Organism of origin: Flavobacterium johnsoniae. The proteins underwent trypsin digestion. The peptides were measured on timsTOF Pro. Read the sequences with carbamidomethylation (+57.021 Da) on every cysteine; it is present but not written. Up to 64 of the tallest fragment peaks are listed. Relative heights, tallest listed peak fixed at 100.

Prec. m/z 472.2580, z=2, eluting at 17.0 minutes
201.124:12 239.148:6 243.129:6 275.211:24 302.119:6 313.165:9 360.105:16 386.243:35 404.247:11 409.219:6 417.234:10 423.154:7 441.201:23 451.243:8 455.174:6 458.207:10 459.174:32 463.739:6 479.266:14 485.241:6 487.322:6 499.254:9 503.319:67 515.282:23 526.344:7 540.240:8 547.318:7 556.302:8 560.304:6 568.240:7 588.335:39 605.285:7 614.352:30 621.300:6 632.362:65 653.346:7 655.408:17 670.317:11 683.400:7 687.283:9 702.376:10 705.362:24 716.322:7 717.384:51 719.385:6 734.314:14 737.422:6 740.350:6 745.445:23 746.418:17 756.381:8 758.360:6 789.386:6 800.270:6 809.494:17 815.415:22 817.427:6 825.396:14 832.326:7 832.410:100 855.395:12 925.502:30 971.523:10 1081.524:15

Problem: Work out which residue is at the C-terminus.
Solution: Lysine, K.

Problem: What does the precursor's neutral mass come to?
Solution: Take the m/z, subtract 1.00728, multiply what remains by 2, and you get 942.501 Da.

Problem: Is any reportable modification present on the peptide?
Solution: Yes; cyclisation to pyroglutamate on the N-terminus.

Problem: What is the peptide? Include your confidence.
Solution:
  [Gln->pyro-Glu]-QSLEVEKK, 0.99

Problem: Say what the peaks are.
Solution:
y2 275.211
y3-H2O 386.243
y3 404.247
b4 441.201
parent-NH3++ 463.739
y4 503.319
y5-H2O 614.352
y5 632.362
y6 745.445

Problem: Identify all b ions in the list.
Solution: b4.